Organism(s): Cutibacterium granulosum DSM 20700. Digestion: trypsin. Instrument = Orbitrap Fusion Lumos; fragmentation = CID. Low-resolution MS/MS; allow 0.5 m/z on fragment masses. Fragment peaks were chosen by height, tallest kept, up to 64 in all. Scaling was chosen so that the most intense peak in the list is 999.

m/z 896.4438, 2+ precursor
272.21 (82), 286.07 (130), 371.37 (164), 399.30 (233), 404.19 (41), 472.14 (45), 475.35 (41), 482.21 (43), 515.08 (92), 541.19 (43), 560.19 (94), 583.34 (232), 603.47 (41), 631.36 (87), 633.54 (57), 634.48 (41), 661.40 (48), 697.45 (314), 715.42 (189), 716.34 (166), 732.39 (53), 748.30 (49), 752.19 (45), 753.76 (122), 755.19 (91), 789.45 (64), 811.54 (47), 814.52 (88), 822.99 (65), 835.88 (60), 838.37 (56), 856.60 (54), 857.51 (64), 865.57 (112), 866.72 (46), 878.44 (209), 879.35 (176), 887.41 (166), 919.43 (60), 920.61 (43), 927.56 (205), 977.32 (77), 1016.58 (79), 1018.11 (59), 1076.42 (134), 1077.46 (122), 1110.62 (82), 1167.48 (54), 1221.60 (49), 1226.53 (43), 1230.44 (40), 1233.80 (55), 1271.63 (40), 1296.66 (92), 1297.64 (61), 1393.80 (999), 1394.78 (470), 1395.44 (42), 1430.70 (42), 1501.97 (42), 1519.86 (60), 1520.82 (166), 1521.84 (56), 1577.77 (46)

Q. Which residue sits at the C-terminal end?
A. Lysine [K].

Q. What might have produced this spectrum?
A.
1. TIALPADSSC[Carbamidomethyl]DVSLAGSK [99%]

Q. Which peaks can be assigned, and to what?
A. 1393.80: y14+, 1394.78: y14+ iso1, 697.45: y14++, 399.30: b4+, 887.41: precursor-H2O++, 371.37: a4+, 286.07: b3+, 753.76: y15++, 1296.66: y13+, 1110.62: y11+, 1016.58: b10+, 789.45: y16++, 1297.64: y13+ iso1, 919.43: y9-NH3+, 838.37: b9-H2O+, 856.60: b9+, 661.40: y7+, 1577.77: y16+, 920.61: y9-NH3+ iso1, 1430.70: b14+, 1501.97: b15+, 475.35: y5+, 1230.44: b12+

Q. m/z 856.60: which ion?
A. m/z 856.60 is assigned as b9+, that is, the first 9 residues (TIALPADSS), charge 1+.

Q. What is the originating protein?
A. DUF5979 domain-containing protein (L860_05800, A0A9X5LTV4), residues 1767 to 1784 (shared; other genes: 1).

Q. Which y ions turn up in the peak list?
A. y5, y7, y11, y13, y14, y15 and y16.